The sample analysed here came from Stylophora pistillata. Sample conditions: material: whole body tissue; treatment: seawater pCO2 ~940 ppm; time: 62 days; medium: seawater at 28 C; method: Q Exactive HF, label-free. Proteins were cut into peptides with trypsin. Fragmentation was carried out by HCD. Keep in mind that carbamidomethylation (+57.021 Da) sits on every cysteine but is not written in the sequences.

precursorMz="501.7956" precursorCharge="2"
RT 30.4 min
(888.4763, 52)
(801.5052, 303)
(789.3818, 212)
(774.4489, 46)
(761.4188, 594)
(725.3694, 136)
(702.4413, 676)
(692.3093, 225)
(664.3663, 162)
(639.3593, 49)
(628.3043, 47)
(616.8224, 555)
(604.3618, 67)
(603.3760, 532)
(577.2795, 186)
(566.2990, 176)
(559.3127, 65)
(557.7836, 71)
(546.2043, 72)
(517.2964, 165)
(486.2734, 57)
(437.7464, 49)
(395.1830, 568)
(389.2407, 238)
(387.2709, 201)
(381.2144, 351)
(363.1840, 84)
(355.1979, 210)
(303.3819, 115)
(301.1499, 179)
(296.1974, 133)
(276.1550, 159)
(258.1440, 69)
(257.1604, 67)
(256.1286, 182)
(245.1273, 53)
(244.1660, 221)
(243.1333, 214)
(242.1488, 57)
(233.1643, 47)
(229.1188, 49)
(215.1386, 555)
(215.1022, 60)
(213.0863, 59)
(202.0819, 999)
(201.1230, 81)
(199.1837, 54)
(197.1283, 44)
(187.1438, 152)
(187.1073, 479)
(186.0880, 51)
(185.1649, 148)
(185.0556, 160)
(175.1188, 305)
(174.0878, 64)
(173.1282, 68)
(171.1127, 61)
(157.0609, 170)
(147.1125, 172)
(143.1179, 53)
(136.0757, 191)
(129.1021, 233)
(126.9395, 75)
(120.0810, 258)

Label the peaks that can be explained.
y1-H2O 129.1021, y1 147.1125, a2 174.0878, b2-NH3 185.0556, b2 202.0819, y2-H2O 258.1440, y2 276.1550, b3 301.1499, y3 389.2407, y5 603.3760, y6 702.4413, y7 801.5052

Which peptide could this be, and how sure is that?
SNVVTILEK, near certain

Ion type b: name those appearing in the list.
b2 and b3.

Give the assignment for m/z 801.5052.
The identity of the m/z 801.5052 peak is y7: the last 7 residues (VVTILEK), charge 1+.

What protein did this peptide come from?
Cytoskeleton-associated protein 5 (CKAP5, A0A2B4SJX8), residues 1076 to 1084.